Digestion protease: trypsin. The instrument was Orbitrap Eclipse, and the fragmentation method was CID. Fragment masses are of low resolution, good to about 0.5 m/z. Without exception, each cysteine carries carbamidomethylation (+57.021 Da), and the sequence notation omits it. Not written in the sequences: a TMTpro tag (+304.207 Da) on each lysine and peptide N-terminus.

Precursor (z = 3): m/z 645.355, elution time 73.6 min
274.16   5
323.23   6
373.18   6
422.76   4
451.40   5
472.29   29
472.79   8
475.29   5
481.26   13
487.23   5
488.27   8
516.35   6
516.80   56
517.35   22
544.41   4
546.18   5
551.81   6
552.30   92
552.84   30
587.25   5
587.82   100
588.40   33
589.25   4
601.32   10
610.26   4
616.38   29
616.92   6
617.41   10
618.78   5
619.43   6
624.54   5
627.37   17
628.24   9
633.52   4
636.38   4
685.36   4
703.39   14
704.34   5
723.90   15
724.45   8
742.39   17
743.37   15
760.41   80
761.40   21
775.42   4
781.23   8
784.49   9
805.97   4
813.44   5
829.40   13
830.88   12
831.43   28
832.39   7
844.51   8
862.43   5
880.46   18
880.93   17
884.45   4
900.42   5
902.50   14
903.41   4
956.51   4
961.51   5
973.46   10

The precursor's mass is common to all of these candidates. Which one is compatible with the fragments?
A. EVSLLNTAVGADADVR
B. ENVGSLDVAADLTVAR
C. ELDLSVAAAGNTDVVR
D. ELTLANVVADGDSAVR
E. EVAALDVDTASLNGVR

Answer: C (ELDLSVAAAGNTDVVR).

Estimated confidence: 0.99
Peaks accounted for: y_2 274.16, y_3 373.18, b_6(2+) 481.26, y_10(2+) 487.23, y_4 488.27, b_7(2+) 516.80, b_8(2+) 552.30, b_9(2+) 587.82, b_10(2+) 616.38, y_6 703.39, y_6 M+1 704.34, b_12(2+) 723.90, y_7 760.41, y_7 M+1 761.40, b_4 775.42, y_8-H2O 813.44, b_14(2+) 830.88, y_8 831.43, y_8 M+1 832.39, b_5-H2O 844.51, b_5 862.43, b_15(2+) 880.46, y_9-H2O 884.45, y_9 902.50, y_9 M+1 903.41, y_10-NH3 956.51, b_6 961.51, y_10 973.46